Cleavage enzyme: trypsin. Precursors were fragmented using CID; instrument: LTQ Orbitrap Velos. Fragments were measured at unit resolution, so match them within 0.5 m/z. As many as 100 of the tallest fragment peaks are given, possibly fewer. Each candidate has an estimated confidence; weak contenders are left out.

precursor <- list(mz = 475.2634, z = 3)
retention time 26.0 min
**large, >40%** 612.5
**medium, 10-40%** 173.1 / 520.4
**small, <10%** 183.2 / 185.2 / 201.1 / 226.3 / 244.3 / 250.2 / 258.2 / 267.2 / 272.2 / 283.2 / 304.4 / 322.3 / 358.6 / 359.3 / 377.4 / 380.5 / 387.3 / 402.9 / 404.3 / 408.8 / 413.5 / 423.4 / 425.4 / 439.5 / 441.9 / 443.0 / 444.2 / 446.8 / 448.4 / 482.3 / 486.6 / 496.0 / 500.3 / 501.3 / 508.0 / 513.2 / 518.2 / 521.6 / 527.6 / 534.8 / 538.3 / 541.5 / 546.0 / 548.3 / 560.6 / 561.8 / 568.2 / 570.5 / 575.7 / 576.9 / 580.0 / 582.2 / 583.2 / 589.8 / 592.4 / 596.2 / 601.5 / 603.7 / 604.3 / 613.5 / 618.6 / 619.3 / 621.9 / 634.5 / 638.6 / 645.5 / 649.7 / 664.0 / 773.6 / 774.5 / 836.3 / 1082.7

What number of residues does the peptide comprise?
The peptide is 12 residues long.

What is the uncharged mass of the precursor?
1422.768 Da, obtained as 3 × (m/z − 1.00728).

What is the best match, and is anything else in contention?
#1 SIAIHEPQC[Carbamidomethyl]LKK 95%

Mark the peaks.
173.1 a2 | 201.1 b2 | 272.2 b3 | 408.8 y10+++ | 520.4 y8++ | 548.3 y4 | 576.9 y9++ | 612.5 y10++ | 773.6 y6

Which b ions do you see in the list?
b2 and b3.

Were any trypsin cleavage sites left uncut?
The number of missed sites is 1: after K11.

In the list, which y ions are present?
y4, y6, y8, y9 and y10.